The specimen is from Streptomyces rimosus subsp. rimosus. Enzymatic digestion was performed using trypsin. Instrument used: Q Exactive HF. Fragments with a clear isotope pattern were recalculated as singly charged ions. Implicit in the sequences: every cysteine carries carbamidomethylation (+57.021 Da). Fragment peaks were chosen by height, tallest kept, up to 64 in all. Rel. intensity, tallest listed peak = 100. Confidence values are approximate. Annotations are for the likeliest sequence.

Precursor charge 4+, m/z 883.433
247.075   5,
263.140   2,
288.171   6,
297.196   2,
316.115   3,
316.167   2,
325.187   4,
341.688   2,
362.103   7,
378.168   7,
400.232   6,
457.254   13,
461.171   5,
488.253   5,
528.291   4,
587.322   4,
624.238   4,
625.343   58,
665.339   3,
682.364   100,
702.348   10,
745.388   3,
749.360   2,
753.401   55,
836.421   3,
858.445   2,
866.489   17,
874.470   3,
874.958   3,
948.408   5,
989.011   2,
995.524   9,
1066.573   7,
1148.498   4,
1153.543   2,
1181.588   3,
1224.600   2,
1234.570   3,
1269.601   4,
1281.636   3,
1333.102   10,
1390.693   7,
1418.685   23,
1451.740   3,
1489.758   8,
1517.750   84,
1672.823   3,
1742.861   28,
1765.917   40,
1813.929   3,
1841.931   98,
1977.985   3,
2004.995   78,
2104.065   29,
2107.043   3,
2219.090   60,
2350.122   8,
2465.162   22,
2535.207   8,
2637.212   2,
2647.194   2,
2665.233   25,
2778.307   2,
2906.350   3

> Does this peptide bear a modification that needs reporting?
Modifications to report: none.

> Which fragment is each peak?
247.075 = internal-DM, 263.140 = internal-VY, 316.115 = internal-DAE, 325.187 = b4, 341.688 = y8(2+), 362.103 = internal-DMD, 378.168 = internal-YVD, 400.232 = y4, 457.254 = y5, 461.171 = internal-VDMD, 488.253 = internal-PGAVY, 528.291 = y6, 587.322 = internal-PGAVYV, 625.343 = y7, 665.339 = y8-17, 682.364 = y8, 753.401 = y9, 836.421 = b17(2+), 866.489 = y10, 995.524 = y11, 1066.573 = y12, 1181.588 = y13, 1224.600 = b12, 1281.636 = b13, 1390.693 = a14, 1418.685 = b14, 1489.758 = a15, 1517.750 = b15, 1742.861 = b18, 1813.929 = a19, 1841.931 = b19, 2004.995 = b20, 2104.065 = b21, 2219.090 = b22, 2350.122 = b23, 2465.162 = b24, 2647.194 = b26-18, 2665.233 = b26, 2778.307 = b27, 2906.350 = b29

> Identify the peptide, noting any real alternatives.
LGGPPGRPEYEAGHVPGAVYVDMDAELAGPAGPAGR (confidence 0.99)

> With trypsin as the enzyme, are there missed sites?
No site was missed.

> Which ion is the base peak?
Assignment for m/z 682.364: y8, i.e. the last 8 residues (GPAGPAGR), charge 1+.

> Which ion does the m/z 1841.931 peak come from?
m/z 1841.931, ion b19, the first 19 residues (LGGPPGRPEYEAGHVPGAV), charge 1+.

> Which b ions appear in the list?
b4, b12, b13, b14, b15, b17, b18, b19, b20, b21, b22, b23, b24, b26, b27 and b29.